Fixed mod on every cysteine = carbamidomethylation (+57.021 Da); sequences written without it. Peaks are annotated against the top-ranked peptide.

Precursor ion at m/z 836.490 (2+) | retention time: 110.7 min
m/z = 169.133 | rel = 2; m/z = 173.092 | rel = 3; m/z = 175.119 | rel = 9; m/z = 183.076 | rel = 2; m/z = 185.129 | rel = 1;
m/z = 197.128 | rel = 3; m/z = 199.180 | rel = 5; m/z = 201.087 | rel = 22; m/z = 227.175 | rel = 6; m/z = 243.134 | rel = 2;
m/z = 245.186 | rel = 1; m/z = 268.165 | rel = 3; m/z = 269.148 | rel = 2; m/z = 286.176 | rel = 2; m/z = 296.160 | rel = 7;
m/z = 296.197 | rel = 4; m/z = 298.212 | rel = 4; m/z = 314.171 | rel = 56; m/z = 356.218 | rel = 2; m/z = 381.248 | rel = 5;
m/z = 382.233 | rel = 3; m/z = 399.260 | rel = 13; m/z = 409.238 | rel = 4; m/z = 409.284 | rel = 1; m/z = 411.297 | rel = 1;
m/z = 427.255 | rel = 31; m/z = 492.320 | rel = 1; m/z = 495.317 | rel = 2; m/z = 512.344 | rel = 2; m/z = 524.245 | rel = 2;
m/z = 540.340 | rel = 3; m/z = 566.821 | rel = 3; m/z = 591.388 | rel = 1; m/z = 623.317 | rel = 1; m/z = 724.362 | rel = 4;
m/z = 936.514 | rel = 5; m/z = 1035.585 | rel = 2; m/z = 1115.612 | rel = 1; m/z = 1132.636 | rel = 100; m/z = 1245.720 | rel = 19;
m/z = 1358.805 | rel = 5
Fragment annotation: 175.119 [y1 +R], 524.245 [y4 +YAD], 623.317 [y5 +V], 724.362 [y6 +T], 936.514 [y8 +VI], 1035.585 [y9 +V], 1132.636 [y10 +P], 566.821 [y10++], 1245.720 [y11 +I], 1358.805 [y12 +I], 201.087 [b2 +EA], 314.171 [b3 +L], 427.255 [b4 +I], 540.340 [b5 +I], 1115.612 [y10-NH3], 183.076 [b2-H2O], 296.160 [b3-H2O], 173.092 [a2], 286.176 [a3], 399.260 [a4], 512.344 [a5], 169.133 [internal PV-CO], 185.129 [internal AL], 197.128 [internal PV], 199.180 [internal LI-CO], 227.175 [internal LI], 296.197 [internal PVV], 298.212 [internal ALI], 409.284 [internal IPVV], 411.297 [internal ALII]
Candidate sequences:
  EALIIPVVITVYADR [very strong, 99%]
Modified residues: none
Molecular formula: C78H130N18O22
Monoisotopic mass: 1670.9607 Da
Share of listed intensity explained: 92%
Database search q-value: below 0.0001
From protein: Large ribosomal subunit protein uL11 (rplK, Q1D7U7)
Location: 51-65
Neutral mass: 1670.965 Da

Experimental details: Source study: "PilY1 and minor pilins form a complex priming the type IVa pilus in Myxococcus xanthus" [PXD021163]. The analysed material came from Myxococcus xanthus DK 1622. Sample details: strain: DK1622 derivative. Protein digestion was performed with trypsin. Instrument for these spectra: Q Exactive.